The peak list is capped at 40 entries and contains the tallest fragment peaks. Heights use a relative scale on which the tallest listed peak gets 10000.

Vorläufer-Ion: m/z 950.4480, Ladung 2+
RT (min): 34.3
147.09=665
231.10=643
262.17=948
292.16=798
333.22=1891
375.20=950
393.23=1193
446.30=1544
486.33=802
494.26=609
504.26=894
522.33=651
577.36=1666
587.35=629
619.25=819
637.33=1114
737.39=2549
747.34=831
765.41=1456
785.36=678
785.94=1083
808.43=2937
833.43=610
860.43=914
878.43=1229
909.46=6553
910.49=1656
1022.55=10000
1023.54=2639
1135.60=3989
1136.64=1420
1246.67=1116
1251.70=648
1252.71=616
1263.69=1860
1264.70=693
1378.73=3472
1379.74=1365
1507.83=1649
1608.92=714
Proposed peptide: AGYTEDQILTAC(+57.02)MLADK, confident, 99%
Elemental formula: C80H130N20O29S2; Intensity explained: 91%; Cleavages seen: 14 of 16; Protein's organism: Nitrosopumilus maritimus; Measured neutral mass: 1898.881 Da
Peak identities:
147.09=665 [y1]
231.10=643 [n/a]
262.17=948 [y2]
292.16=798 [b3]
333.22=1891 [y3]
375.20=950 [b4-H2O]
393.23=1193 [b4]
446.30=1544 [y4]
486.33=802 [n/a]
494.26=609 [a5]
504.26=894 [b5-H2O]
522.33=651 [b5]
577.36=1666 [y5]
587.35=629 [n/a]
619.25=819 [b6-H2O]
637.33=1114 [b6]
737.39=2549 [y6]
747.34=831 [b7-H2O]
765.41=1456 [b7]
785.36=678 [n/a]
785.94=1083 [n/a]
808.43=2937 [y7]
833.43=610 [n/a]
860.43=914 [b8-H2O]
878.43=1229 [b8]
909.46=6553 [y8]
910.49=1656 [y8 13C]
1022.55=10000 [y9]
1023.54=2639 [y9 13C]
1135.60=3989 [y10]
1136.64=1420 [y10 13C]
1246.67=1116 [y11-NH3]
1251.70=648 [n/a]
1252.71=616 [n/a]
1263.69=1860 [y11]
1264.70=693 [y11 13C]
1378.73=3472 [y12]
1379.74=1365 [y12 13C]
1507.83=1649 [y13]
1608.92=714 [y14]

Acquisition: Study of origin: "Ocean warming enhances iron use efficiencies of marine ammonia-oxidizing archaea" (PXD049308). The specimen is from Nitrosopumilus maritimus SCM1. Cleavage enzyme: trypsin. For these measurements the instrument was Orbitrap Fusion. Fragment tolerance: 0.5 m/z.